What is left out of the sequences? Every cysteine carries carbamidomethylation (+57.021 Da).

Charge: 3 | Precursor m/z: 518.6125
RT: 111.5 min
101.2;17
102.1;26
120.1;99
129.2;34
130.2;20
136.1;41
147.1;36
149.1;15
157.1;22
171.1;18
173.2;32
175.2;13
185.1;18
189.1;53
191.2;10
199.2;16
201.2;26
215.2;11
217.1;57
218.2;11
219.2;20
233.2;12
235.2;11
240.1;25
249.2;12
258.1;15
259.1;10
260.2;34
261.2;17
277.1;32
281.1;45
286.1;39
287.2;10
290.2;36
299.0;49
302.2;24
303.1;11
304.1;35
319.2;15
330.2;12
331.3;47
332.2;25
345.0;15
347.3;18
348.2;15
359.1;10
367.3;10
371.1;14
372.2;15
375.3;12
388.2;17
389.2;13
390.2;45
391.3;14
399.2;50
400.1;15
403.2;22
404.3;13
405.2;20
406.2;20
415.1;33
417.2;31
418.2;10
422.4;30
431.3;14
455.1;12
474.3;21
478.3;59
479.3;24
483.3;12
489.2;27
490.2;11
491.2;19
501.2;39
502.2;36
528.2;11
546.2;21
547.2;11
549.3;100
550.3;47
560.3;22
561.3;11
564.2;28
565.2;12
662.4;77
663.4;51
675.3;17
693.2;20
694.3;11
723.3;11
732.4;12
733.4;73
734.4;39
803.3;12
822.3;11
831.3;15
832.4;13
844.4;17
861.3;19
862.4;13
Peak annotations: 147.1 y(1) | 260.2 y(2) | 331.3 y(3) | 478.3 y(4) | 549.3 y(5) | 662.4 y(6) | 733.4 y(7) | 367.3 y(7) 2+ | 431.3 y(8) 2+ | 217.1 b(2) | 304.1 b(3) | 417.2 b(4) | 564.2 b(5) | 693.2 b(6) | 286.1 b(3)-H2O | 399.2 b(4)-H2O | 189.1 a(2) | 120.1 imm(F) | 400.1 b(4)-H2O 13C | 418.2 b(4) 13C | 479.3 y(4) 13C | 550.3 y(5) 13C | 565.2 b(5) 13C | 694.3 b(6) 13C | 734.4 y(7) 13C
Possible identities:
1) SESLFEQALAFALK, confident
Matched intensity: 41% | Bond coverage: 12 of 13 | Measured neutral mass: 1552.816 Da | Order taken from the database: S1-E2

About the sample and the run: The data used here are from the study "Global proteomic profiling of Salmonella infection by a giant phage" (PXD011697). The analysed material came from Salmonella phage SPN3US. The sample: material: cells; medium: M9CA medium with glucose. For digestion, trypsin was used. The experiment used Orbitrap Fusion Lumos as its mass spectrometer. Low-resolution MS/MS; allow 0.5 m/z on fragment masses.